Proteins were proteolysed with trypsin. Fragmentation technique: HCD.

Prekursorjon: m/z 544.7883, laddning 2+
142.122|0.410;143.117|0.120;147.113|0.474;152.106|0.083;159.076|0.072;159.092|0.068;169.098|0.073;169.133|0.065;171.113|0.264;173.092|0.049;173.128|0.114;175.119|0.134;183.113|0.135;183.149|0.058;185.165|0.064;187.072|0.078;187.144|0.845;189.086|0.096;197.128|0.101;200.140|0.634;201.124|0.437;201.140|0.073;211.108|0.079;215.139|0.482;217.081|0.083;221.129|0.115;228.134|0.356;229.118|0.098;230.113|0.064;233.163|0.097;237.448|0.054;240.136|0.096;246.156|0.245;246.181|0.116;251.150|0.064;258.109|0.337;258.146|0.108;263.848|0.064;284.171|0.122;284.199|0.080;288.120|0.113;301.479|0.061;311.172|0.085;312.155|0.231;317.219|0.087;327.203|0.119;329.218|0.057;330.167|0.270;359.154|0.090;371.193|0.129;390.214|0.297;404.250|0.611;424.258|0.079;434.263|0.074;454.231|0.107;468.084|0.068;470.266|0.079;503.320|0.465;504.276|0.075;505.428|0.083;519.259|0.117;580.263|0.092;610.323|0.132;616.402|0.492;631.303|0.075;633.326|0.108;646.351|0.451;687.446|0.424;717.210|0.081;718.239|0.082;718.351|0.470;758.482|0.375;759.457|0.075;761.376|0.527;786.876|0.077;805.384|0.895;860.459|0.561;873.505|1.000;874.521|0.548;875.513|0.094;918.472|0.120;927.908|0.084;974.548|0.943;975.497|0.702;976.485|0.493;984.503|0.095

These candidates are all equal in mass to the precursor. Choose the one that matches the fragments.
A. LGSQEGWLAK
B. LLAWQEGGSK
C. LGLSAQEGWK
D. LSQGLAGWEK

The answer is LGLSAQEGWK, option C. Counting the matched b and y ions gives 5 for A, 2 for B, 9 for C and 4 for D.

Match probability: 0.99
Explained peaks: 143.117 [a2] | 147.113 [y1] | 159.092 [immonium W] | 171.113 [b2] | 284.199 [b3] | 390.214 [y3] | 424.258 [b5-18] | 519.259 [y4] | 718.351 [y6] | 805.384 [y7] | 918.472 [y8] | 975.497 [y9]
Likely also present: ITDAALVSAVK (2+, m/z 544.32): 215.139 [b2] | 246.181 [y2] | 317.219 [y3] | 330.167 [b3] | 404.250 [y4] | 503.320 [y5] | 616.402 [y6] | 687.446 [y7] | 758.482 [y8] | 873.505 [y9] | 974.548 [y10]